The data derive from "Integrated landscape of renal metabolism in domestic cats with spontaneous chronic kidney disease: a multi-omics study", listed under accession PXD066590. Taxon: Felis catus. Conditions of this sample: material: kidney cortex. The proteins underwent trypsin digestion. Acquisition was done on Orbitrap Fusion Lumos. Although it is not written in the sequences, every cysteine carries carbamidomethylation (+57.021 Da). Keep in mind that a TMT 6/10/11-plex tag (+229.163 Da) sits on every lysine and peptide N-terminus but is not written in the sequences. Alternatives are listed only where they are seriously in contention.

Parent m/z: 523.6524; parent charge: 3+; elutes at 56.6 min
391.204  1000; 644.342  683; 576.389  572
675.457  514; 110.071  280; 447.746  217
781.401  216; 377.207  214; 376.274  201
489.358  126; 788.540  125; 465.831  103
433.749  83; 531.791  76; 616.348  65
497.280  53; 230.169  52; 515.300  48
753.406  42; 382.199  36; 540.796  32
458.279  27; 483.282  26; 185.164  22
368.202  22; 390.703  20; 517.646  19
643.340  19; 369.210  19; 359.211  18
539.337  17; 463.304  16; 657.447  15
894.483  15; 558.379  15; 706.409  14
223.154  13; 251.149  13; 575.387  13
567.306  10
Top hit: EVGEHLVSIK
Match confidence: 99%
Close rivals: none close
Modifications: only the fixed ones | Calculated monoisotopic mass: 1567.9339 Da | Share of listed intensity explained: 89% | Bond coverage: 9 of 9 | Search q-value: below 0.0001 | Protein: Calponin-homology (CH) domain-containing protein (FLNB, A0ABI7YC43) | Measured neutral mass: 1567.935 Da | Order not shown by the fragments: none
Assignments:
110.071,Imm-H
223.154,int(HL-CO)
230.169,whole tag
251.149,int(HL)
359.211,b1
376.274,y1
382.199,b5-H2O++
391.204,b5++
447.746,b6++
458.279,b2
463.304,y6++
489.358,y2
497.280,b7++
515.300,b3
517.646,parent-H2O+++
531.791,b8-H2O++
540.796,b8++
558.379,y3-H2O
576.389,y3
616.348,a4
644.342,b4
657.447,y4-H2O
675.457,y4
753.406,a5
781.401,b5
788.540,y5
894.483,b6